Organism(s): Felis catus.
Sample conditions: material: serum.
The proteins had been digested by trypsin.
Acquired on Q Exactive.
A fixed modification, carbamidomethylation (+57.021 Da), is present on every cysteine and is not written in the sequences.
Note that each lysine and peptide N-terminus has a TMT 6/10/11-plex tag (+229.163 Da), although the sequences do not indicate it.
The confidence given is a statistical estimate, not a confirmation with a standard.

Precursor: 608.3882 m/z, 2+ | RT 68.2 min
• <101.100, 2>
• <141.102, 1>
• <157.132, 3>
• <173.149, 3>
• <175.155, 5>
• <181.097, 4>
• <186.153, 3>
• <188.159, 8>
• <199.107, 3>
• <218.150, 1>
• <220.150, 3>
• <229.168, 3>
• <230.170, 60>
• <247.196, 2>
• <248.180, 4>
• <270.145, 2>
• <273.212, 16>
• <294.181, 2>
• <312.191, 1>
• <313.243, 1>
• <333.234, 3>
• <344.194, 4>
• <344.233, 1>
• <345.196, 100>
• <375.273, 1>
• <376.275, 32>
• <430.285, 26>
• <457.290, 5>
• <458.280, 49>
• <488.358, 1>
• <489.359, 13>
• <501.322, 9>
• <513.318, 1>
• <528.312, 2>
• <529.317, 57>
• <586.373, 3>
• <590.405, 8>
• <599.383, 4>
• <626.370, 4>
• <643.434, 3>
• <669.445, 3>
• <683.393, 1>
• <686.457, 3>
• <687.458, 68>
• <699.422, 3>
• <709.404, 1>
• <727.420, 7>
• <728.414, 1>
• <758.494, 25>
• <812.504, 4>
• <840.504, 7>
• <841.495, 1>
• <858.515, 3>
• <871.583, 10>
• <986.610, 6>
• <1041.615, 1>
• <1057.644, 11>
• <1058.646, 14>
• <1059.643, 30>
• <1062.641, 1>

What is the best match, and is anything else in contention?
DIAPTLK - firm

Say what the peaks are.
- 345.196: b1
- 687.458: y4
- 230.170: cleaved tag
- 529.317: b3
- 458.280: b2
- 376.275: y1
- 430.285: a2
- 758.494: y5
- 489.359: y2
- 871.583: y6
- 501.322: a3
- 590.405: y3
- 727.420: b5
- 840.504: b6
- 599.383: precursor-H2O^2
- 181.097: internal-PT-H2O
- 812.504: a6
- 626.370: b4
- 699.422: a5
- 199.107: internal-PT
- 669.445: y4-H2O
- 294.181: internal-PTL-H2O
- 270.145: internal-APT
- 709.404: b5-H2O
- 312.191: internal-PTL
- 344.233: y4^2

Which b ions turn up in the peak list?
b1, b2, b3, b4, b5 and b6.

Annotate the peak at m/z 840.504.
The peak at m/z 840.504 is the ion b6, which here means the first 6 residues (DIAPTL), charge 1+.

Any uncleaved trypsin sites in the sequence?
It has none.